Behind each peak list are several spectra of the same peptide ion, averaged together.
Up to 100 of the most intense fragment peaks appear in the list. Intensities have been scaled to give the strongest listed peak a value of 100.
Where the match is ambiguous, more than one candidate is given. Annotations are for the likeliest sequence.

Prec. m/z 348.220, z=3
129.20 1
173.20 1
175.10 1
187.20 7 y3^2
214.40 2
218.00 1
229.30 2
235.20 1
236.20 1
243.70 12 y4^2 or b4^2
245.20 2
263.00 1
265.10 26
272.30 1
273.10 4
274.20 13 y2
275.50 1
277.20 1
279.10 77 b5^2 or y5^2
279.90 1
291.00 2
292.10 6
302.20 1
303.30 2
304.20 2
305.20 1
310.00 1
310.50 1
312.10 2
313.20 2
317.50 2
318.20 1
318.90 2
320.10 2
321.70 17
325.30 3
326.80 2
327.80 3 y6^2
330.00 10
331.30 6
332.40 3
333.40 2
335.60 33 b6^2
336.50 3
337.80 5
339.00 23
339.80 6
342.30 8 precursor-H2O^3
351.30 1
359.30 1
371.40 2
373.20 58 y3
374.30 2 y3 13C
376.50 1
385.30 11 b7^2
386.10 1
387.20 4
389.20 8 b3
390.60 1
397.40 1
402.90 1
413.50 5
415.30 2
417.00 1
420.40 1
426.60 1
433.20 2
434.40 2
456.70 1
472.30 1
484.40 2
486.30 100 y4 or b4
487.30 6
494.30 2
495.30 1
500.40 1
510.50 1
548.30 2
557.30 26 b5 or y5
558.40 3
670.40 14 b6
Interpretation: KIM[+15.9949]PAIVVR (confidence 98%)
Mods: oxidation on M3
Theoretical neutral mass: 1041.6369 Da
Cleavages seen: 3 of 8

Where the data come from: Taxonomy: Schizosaccharomyces pombe. Method used for fragmentation: CID. Fragment masses are of low resolution, good to about 0.5 m/z.